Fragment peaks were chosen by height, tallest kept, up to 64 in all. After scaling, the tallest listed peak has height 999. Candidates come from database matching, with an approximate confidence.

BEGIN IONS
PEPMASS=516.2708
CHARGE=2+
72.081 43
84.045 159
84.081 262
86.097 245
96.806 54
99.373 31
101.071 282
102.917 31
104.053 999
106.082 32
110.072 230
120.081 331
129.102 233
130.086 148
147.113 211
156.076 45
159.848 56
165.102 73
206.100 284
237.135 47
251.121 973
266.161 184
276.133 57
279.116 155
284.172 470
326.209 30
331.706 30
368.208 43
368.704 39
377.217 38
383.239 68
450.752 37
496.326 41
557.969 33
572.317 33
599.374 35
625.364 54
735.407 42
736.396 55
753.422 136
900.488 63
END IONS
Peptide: MFQEIVHK 99%
Modified residues: none | Calculated monoisotopic mass: 1030.5270 Da | Precursor error: +0.1 ppm | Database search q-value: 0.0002 | Organism: Homo sapiens | Precursor neutral mass: 1030.527 Da
Marked peaks: imm. V 72.081; imm. E-H2O 84.045; imm. K-NH3 84.081; imm. L/I 86.097; imm. Q 101.071; imm. M 104.053; imm. H 110.072; imm. F 120.081; y1-H2O 129.102; y1-NH3 130.086; y1 147.113; int VH 237.135; a2 251.121; y2-H2O 266.161; int FQ 276.133; b2 279.116; y2 284.172; y6-H2O++ 368.208; y6-NH3++ 368.704; y6++ 377.217; y3 383.239; y7++ 450.752; y4 496.326; y5 625.364; y6-H2O 735.407; y6-NH3 736.396; y6 753.422; y7 900.488

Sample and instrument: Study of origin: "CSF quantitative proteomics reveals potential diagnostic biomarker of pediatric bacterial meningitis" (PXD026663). Derived from Homo sapiens. Experimental condition: material: cerebrospinal fluid. Protease used: trypsin. Instrument used: Q Exactive. These are deconvoluted peaks, so an ion of higher charge, the precursor included, can appear at its 1+ m/z.